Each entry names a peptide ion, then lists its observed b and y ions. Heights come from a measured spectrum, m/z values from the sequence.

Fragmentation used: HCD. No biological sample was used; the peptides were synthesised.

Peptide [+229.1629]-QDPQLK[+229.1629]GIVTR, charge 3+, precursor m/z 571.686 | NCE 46
175.12  47 "y1"
276.17  7 "y2"
358.23  30 "b1"
375.24  5 "y3"
451.80  2 "y6++"
473.26  100 "b2"
488.32  2 "y4"
508.34  3 "y7++"
545.34  12 "y5"
570.31  3 "b3"
572.37  12 "y8++"
584.86  8 "b6++"
613.37  15 "b7++"
620.90  49 "y9++"
669.91  5 "b8++"
678.41  1 "y10++"
698.37  15 "b4"
719.45  1 "b9++"
769.97  1 "b10++"
811.45  6 "b5"
902.60  4 "y6"
1015.68  3 "y7"
1143.74  2 "y8"
1240.79  5 "y9"

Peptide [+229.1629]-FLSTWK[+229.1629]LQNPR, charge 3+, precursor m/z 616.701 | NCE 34
175.12  21 "y1"
272.17  49 "y2"
377.24  42 "b1"
386.21  13 "y3"
490.32  19 "b2"
492.81  11 "y6++"
514.27  11 "y4"
577.35  11 "b3"
585.85  16 "y7++"
611.37  100 "b6++"
627.36  14 "y5"
636.37  10 "y8++"
667.92  30 "b7++"
678.40  10 "b4"
679.89  24 "y9++"
731.94  39 "b8++"
736.43  31 "y10++"
788.97  52 "b9++"
837.49  14 "b10++"
864.48  3 "b5"
984.62  1 "y6"

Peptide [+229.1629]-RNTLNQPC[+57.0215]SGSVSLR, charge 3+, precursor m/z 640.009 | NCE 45
175.12  100 "y1"
193.64  12 "b1++"
250.66  14 "b2++"
288.20  14 "y2"
301.18  21 "b3++"
357.73  9 "b4++"
375.24  18 "y3"
386.27  15 "b1"
414.75  56 "b5++"
474.30  12 "y4"
478.78  27 "b6++"
481.74  3 "y9++"
500.31  5 "b2"
527.30  5 "b7++"
561.34  11 "y5"
601.36  14 "b3"
607.32  8 "b8++"
618.36  37 "y6"
650.84  6 "b9++"
679.35  5 "b10++"
705.39  61 "y7"
722.86  5 "b11++"
828.49  49 "b5"
865.42  54 "y8"
872.45  3 "b14++"
956.55  14 "b6"
962.47  69 "y9"
1090.53  5 "y10"
1204.57  4 "y11"

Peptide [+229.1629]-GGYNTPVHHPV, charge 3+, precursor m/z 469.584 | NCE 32
215.14  61 "y2"
245.13  2 "y4++"
287.19  2 "b1"
343.19  30 "y6++"
344.21  28 "b2"
352.20  18 "y3"
393.72  4 "y7++"
489.26  19 "y4"
507.28  75 "b3"
528.28  9 "b8++"
588.33  11 "y5"
596.81  8 "b9++"
621.32  100 "b4"
685.38  39 "y6"
722.37  21 "b5"
900.47  5 "y8"
918.49  9 "b7"
1055.55  4 "b8"

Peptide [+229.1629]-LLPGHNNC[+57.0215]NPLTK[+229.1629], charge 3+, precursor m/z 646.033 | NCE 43
343.25  78 "b1"
374.24  39 "b5++"
376.28  51 "y1"
431.26  43 "b6++"
456.34  100 "b2"
477.32  74 "y2"
488.28  19 "b7++"
553.39  5 "b3"
568.30  3 "b8++"
590.41  22 "y3"
610.41  84 "b4"
625.32  3 "b9++"
687.46  54 "y4"
747.47  8 "b5"
801.50  5 "y5"
861.51  2 "b6"
961.53  2 "y6"
975.56  1 "b7"
1075.58  1 "y7"

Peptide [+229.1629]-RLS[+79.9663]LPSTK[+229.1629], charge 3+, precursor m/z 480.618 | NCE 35
193.64  13 "b1++"
250.18  8 "b2++"
331.21  31 "y4++"
333.68  25 "b3++"
376.28  18 "y1"
386.27  6 "b1"
387.75  1 "y5++"
477.32  30 "y2"
499.36  3 "b2"
564.36  36 "y3"
661.41  100 "y4"
774.49  12 "y5"